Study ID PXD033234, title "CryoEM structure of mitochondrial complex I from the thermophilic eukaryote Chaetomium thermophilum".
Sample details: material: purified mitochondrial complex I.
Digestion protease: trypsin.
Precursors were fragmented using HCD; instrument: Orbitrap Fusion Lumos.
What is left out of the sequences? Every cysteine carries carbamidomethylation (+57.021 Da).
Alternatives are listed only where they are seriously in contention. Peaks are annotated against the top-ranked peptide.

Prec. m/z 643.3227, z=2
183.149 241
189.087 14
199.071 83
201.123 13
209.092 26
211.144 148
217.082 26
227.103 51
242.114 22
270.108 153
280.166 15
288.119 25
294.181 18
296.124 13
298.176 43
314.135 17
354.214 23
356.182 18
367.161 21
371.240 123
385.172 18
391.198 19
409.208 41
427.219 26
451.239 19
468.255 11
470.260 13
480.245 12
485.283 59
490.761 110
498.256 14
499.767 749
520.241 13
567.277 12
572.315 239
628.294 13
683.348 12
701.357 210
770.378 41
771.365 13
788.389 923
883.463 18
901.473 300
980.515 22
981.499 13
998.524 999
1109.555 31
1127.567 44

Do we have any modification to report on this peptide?
No, nothing to report.

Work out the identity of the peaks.
371.240 → y3
485.283 → y4
572.315 → y5
701.357 → y6
788.389 → y7
901.473 → y8
451.239 → y8^2+
998.524 → y9
499.767 → y9^2+
1127.567 → y10
288.119 → b3
385.172 → b4
498.256 → b5
354.214 → y3-17
468.255 → y4-17
683.348 → y6-18
770.378 → y7-18
771.365 → y7-17
883.463 → y8-18
980.515 → y9-18
981.499 → y9-17
490.761 → y9-18^2+
1109.555 → y10-18
270.108 → b3-18
367.161 → b4-18
480.245 → b5-18
567.277 → b6-18
470.260 → a5
183.149 → int PL-28
189.087 → int SE-28
199.071 → int SE-18
201.123 → int LS
209.092 → int EP-18
211.144 → int PL
217.082 → int SE
227.103 → int EP
280.166 → int PLS-18
296.124 → int SEP-18
298.176 → int PLS
314.135 → int SEP
427.219 → int SEPL
628.294 → int PLSESN

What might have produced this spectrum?
ASEPLSESNPVR (prob. 0.99)

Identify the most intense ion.
m/z 998.524, ion y9, the last 9 residues (PLSESNPVR), charge 1+.